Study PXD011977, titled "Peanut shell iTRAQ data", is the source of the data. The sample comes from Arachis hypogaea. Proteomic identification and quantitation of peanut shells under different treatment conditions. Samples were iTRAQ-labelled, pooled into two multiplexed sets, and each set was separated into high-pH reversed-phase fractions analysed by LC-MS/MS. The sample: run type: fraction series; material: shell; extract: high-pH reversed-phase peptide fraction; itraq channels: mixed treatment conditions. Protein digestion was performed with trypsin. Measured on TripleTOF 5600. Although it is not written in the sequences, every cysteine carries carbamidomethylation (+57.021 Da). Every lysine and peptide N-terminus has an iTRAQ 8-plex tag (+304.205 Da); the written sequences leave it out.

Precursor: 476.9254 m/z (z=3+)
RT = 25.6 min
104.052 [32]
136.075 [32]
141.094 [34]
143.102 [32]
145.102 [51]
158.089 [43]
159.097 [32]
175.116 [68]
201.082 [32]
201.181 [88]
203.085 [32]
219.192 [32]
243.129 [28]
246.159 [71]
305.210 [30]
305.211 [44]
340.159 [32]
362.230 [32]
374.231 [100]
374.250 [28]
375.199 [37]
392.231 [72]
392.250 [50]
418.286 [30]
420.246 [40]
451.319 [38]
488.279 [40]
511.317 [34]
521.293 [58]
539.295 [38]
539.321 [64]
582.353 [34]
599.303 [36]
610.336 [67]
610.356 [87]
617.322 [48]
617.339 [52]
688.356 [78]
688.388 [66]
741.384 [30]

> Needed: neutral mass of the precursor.
Multiplying (m/z − 1.00728) by 3 gives a neutral mass of 1427.754 Da.

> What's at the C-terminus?
R, arginine.

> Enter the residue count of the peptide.
The peptide has 10 residues.

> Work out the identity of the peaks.
imm. M 104.052 | y1-NH3 158.089 | y1 175.116 | internal-AM 203.085 | y2 246.159 | intact tag 305.211 | y3 375.199 | b1 392.250 | y4 488.279 | a2 511.317 | b2-H2O 521.293 | b2 539.321 | a3 582.353 | y5-H2O 599.303 | b3 610.356 | y5 617.322 | y6 688.356 | b4 741.384

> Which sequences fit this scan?
- SFAMAELEAR [99%]

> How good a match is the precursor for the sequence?
From the calculated m/z, 476.9201, an error of +11.1 ppm follows.